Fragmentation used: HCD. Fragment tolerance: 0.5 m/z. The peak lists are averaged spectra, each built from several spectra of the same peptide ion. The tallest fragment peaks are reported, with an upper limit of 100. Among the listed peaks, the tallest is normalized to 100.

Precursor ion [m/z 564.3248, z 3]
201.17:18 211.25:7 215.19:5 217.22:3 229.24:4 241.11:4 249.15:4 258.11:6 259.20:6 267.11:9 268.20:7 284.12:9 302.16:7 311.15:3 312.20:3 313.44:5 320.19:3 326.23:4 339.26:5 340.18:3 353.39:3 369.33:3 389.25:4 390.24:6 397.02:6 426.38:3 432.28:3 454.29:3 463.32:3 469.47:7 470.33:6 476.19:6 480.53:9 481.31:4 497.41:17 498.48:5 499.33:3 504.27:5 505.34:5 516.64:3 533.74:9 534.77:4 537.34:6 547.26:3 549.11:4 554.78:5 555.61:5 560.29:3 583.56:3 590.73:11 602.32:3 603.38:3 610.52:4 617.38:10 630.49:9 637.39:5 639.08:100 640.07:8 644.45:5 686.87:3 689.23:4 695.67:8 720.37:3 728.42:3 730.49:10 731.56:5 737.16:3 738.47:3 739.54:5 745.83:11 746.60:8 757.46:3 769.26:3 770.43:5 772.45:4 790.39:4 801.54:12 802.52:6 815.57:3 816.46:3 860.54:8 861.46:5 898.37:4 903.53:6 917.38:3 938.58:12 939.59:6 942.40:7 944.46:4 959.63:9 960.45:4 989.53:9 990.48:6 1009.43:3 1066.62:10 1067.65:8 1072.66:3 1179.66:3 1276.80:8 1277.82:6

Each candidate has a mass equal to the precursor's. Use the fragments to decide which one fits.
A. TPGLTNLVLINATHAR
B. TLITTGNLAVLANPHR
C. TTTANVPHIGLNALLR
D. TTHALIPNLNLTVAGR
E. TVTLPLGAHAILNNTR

The answer is E.

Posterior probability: 99%
Labelled peaks:
mz,ion
201.17,b(2)
259.20,y(2)-NH3
284.12,b(3)-H2O
302.16,b(3)
390.24,y(3)
504.27,y(4)
533.74,y(10) 2+
590.73,y(11) 2+
617.38,y(5)
639.08,y(12) 2+
695.67,y(13) 2+
730.49,y(6)
731.56,y(6) M+1
745.83,y(14) 2+
801.54,y(7)
802.52,y(7) M+1
938.58,y(8)
939.59,y(8) M+1
1066.62,y(10)
1067.65,y(10) M+1
1179.66,y(11)
1276.80,y(12)
1277.82,y(12) M+1